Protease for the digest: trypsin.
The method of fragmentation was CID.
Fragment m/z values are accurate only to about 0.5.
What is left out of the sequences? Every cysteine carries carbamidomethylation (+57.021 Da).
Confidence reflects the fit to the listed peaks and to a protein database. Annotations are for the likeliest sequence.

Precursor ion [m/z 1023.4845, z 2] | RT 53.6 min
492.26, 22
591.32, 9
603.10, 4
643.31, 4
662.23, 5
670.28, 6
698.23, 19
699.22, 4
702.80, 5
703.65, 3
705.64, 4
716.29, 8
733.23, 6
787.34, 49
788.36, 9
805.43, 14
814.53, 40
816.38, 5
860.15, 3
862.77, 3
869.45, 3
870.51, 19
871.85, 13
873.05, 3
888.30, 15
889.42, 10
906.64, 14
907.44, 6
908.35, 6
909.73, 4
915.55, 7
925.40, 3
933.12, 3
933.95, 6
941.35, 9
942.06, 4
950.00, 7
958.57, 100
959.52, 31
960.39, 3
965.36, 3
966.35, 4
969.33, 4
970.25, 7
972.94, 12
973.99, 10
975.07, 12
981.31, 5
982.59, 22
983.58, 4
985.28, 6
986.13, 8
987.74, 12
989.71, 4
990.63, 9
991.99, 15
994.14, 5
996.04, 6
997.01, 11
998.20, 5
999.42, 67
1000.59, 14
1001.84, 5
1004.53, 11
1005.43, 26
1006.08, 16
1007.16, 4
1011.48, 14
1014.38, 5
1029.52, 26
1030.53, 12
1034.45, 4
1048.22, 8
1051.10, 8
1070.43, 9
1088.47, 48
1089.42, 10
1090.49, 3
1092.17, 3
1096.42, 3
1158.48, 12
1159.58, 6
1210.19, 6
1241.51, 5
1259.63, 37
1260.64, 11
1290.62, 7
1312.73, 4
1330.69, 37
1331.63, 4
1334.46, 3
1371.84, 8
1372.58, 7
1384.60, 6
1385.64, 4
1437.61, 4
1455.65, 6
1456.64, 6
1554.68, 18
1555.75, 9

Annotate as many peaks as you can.
y4 = 492.26, y5 +V = 591.32, y9 = 958.57, y10 +A = 1029.52, y11 +E = 1158.48, y12 +T = 1259.63, y13 +A = 1330.69, y16++ +PSL = 814.53, y17++ +D = 871.85, b7 = 716.29, b8 +A = 787.34, b9 +T = 888.30, b11 +EA = 1088.47, b14 +PQA = 1384.60, b15 +A = 1455.65, b16 +V = 1554.68, y10-H2O = 1011.48, y12-H2O = 1241.51, y13-H2O = 1312.73, y16-H2O++ = 805.43, b7-H2O = 698.23, b9-H2O = 870.51, b10-H2O = 999.42, b11-H2O = 1070.43, b15-H2O = 1437.61, b7-H2O isotope = 699.22, b8 isotope = 788.36, b9 isotope = 889.42, y9 isotope = 959.52, b10-H2O isotope = 1000.59, y10 isotope = 1030.53, b11 isotope = 1089.42, y11 isotope = 1159.58, y12 isotope = 1260.64, y13 isotope = 1331.63, b14 isotope = 1385.64, b15 isotope = 1456.64, b16 isotope = 1555.75

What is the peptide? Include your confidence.
(+42.01)-SSSDPSLATEAPQAAVTSER
How sure: almost certain, 99%

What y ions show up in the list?
y4, y5, y9, y10, y11, y12, y13, y16 and y17.

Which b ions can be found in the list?
b7, b8, b9, b11, b14, b15 and b16.

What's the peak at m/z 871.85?
The peak at m/z 871.85 is assigned to y17++, which represents the last 17 residues (DPSLATEAPQAAVTSER), charge 2+.